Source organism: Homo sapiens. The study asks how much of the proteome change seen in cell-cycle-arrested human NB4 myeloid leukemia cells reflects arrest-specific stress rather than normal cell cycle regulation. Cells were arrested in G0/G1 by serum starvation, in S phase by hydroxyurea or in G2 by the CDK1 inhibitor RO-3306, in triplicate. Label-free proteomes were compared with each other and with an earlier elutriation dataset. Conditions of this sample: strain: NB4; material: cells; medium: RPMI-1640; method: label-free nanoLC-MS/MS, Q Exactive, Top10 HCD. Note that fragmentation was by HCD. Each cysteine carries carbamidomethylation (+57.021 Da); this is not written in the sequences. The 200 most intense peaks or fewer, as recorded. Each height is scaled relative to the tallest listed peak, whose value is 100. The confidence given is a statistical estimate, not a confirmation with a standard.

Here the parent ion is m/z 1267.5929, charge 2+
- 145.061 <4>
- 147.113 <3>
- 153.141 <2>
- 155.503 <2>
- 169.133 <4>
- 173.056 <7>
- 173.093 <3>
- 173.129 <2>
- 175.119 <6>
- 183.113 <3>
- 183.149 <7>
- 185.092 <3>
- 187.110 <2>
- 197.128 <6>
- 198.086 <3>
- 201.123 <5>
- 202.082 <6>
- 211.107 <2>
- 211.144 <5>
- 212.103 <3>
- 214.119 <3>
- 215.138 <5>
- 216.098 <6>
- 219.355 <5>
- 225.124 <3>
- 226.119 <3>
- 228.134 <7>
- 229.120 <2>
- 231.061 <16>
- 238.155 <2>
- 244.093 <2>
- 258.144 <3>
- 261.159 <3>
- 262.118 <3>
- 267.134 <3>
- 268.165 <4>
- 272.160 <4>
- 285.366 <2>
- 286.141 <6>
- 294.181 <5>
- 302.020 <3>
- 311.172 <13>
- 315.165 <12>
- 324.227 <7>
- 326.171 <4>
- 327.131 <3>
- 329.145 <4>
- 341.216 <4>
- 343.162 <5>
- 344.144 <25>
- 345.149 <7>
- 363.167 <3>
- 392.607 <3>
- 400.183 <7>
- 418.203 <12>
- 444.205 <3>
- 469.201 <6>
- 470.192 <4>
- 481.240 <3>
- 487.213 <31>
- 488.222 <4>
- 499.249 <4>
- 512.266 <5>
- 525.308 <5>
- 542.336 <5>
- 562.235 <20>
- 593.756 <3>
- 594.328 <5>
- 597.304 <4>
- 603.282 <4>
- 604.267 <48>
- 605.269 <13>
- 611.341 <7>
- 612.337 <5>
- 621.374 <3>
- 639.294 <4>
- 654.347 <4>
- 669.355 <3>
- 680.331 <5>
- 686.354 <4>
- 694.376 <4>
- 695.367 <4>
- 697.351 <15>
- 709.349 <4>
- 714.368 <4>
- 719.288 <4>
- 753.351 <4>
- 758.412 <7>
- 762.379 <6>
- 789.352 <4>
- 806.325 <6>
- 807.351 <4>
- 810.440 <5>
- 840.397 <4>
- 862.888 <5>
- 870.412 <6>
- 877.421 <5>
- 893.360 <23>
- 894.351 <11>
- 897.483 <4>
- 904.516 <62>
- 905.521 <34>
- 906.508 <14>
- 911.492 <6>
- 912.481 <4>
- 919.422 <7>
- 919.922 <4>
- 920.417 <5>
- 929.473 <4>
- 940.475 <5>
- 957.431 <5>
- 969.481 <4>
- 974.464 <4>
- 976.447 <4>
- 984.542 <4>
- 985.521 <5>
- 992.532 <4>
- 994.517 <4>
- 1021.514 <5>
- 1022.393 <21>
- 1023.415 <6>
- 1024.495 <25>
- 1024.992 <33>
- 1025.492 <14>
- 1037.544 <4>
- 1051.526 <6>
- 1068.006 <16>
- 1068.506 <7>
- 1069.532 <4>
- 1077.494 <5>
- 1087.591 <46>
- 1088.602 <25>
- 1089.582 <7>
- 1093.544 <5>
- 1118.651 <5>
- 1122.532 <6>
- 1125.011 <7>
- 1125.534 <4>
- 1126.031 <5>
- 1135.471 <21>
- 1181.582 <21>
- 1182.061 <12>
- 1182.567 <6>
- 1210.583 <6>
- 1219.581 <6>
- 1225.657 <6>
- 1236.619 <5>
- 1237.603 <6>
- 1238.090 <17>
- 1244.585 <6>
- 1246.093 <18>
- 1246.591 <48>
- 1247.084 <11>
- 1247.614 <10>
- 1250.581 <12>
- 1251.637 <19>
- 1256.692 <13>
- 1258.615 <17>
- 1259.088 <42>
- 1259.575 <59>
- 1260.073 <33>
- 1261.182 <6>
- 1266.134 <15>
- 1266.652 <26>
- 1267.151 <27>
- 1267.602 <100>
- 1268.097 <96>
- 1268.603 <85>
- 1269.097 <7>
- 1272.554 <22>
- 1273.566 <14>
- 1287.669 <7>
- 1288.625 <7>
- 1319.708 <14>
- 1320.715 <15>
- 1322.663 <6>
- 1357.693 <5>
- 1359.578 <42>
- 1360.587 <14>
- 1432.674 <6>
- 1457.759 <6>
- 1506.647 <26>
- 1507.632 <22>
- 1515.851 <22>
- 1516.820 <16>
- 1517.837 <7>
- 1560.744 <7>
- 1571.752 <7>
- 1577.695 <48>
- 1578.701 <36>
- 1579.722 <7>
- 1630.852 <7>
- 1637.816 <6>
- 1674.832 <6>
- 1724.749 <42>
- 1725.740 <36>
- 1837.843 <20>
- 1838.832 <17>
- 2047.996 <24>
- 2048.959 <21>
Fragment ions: 145.061 is a1, 173.056 is b1, 183.149 is int. PI-CO, 185.092 is int. SP, 202.082 is int. NS, 211.144 is int. PI, 228.134 is int. LN, 258.144 is a2, 261.159 is int. LF, 286.141 is b2, 315.165 is int. LNS, 324.227 is int. PIL, 400.183 is b3, 418.203 is y4, 469.201 is b4-H2O, 470.192 is b4-NH3, 487.213 is b4, 542.336 is int. PILFA, 604.267 is y6, 605.269 is y6 M+1, 669.355 is a6, 680.331 is b6-NH3, 697.351 is b6, 719.288 is y7, 789.352 is y15 2+, 806.325 is y8, 810.440 is b7, 862.888 is y16 2+, 893.360 is y9, 919.422 is y17 2+, 919.922 is y17 2+ M+1, 920.417 is y17 2+ M+2, 940.475 is b8-NH3, 957.431 is b17-NH3 2+, 1022.393 is y10, 1024.495 is y19 2+, 1024.992 is y19 2+ M+1, 1025.492 is y19 2+ M+2, 1068.006 is y20 2+, 1068.506 is y20 2+ M+1, 1125.011 is y21 2+, 1135.471 is y11, 1181.582 is y22 2+, 1259.088 is precursor-NH3 2+, 1267.602 is precursor 2+, 1268.097 is precursor 2+ M+1, 1268.603 is precursor 2+ M+2, 1269.097 is precursor 2+ M+3, 1272.554 is y12, 1273.566 is y12 M+1, 1359.578 is y13, 1360.587 is y13 M+1, 1506.647 is y14, 1577.695 is y15, 1578.701 is y15 M+1, 1724.749 is y16, 1725.740 is y16 M+1, 1837.843 is y17, 1838.832 is y17 M+1, 2047.996 is y19
Best candidate: (+43.01)-ELNSPILFAFSHLESSDGEAGRD
Reliability: almost certain
Could also be: none found
Modifications: carbamylation on the N-terminus
Chemical formula: C109H164N30O40
Monoisotopic mass: 2533.1721 Da
Order not fixed by the main ion series: P5-I6, G18-E19, A20-D23